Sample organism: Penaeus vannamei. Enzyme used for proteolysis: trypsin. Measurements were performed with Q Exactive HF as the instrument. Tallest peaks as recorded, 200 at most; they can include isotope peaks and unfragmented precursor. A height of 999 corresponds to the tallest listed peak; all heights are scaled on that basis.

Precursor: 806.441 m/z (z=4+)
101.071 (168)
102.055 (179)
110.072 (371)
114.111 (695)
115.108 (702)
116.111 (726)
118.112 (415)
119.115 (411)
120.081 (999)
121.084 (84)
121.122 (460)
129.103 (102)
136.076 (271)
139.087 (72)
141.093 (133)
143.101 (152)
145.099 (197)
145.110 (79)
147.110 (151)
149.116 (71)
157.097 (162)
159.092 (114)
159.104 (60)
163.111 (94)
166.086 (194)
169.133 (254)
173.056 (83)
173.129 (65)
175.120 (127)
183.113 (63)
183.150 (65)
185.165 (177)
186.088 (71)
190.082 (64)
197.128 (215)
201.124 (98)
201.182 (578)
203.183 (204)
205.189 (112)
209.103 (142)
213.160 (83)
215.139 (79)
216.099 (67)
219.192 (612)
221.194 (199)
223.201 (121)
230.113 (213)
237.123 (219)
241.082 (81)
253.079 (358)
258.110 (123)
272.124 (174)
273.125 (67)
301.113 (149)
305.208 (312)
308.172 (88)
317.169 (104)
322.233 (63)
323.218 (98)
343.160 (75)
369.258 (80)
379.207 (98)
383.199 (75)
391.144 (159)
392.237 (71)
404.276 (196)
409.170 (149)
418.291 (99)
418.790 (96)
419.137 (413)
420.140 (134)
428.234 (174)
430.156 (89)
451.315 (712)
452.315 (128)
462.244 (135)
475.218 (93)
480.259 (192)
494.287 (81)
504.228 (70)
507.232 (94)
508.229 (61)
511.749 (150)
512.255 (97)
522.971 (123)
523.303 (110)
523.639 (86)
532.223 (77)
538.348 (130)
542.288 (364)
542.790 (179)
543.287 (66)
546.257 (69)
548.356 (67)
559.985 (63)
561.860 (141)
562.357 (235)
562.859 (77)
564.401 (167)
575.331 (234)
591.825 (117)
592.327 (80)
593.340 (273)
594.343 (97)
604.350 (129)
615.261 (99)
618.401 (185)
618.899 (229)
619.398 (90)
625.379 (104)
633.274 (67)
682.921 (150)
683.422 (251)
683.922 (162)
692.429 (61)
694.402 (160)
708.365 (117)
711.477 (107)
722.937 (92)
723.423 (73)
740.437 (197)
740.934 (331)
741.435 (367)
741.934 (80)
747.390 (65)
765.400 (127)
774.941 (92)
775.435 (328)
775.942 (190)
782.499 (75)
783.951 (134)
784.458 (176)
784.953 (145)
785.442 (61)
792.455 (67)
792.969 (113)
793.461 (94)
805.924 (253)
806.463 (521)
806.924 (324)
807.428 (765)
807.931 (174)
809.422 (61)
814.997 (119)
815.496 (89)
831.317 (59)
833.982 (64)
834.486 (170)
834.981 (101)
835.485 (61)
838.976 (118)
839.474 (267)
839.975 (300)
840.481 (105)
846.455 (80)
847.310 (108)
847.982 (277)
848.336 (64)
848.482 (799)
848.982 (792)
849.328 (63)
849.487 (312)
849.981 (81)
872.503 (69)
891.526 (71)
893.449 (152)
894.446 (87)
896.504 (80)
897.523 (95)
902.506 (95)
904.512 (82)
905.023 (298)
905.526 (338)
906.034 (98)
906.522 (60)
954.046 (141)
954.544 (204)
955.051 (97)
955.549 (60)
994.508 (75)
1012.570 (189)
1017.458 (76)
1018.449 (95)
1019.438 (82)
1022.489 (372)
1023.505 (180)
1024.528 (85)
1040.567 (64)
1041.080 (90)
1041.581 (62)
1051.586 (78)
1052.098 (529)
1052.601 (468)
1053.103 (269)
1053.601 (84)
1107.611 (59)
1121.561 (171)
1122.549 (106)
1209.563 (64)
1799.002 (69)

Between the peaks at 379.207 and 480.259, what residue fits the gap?
Peak-to-peak difference 101.052; matches threonine (T), residue mass 101.048.

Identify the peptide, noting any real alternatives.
{"HAVATINGQEVPVYDAIK(+304.21)DDAFLK(+304.21)": "98%"}

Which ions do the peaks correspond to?
m/z 451.315: y1
m/z 564.401: y2
m/z 711.477: y3
m/z 782.499: y4
m/z 897.523: y5
m/z 1012.570: y6
m/z 722.937: y7^2+
m/z 814.997: y9^2+
m/z 872.503: y10^2+
m/z 954.046: y11^2+
m/z 1052.098: y13^2+
m/z 839.474: y17^3+
m/z 209.103: b2
m/z 308.172: b3
m/z 379.207: b4
m/z 480.259: b5
m/z 593.340: b6
m/z 462.244: b5-H2O
m/z 575.331: b6-H2O
m/z 747.390: b8-NH3
m/z 475.218: internal PVYD
m/z 546.257: internal PVYDA
m/z 101.071: imm(Q)
m/z 102.055: imm(E)
m/z 110.072: imm(H)
m/z 136.076: imm(Y)
m/z 114.111: reporter ion
m/z 115.108: reporter ion
m/z 116.111: reporter ion
m/z 118.112: reporter ion
m/z 119.115: reporter ion
m/z 121.122: reporter ion
m/z 452.315: y1 13C
m/z 594.343: b6 13C
m/z 815.496: y9^2+ 13C
m/z 954.544: y11^2+ 13C
m/z 955.051: y11^2+ 13C2
m/z 955.549: y11^2+ 13C3
m/z 1052.601: y13^2+ 13C
m/z 1053.103: y13^2+ 13C2
m/z 1053.601: y13^2+ 13C3

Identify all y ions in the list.
y1, y2, y3, y4, y5, y6, y7, y9, y10, y11, y13 and y17.

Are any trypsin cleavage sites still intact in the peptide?
Missed sites: 1, after K18.

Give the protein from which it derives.
Putative malate dehydrogenase, cytoplasmic isoform X2 (C7M84_016800, A0A423SLW8), residues 93 to 116.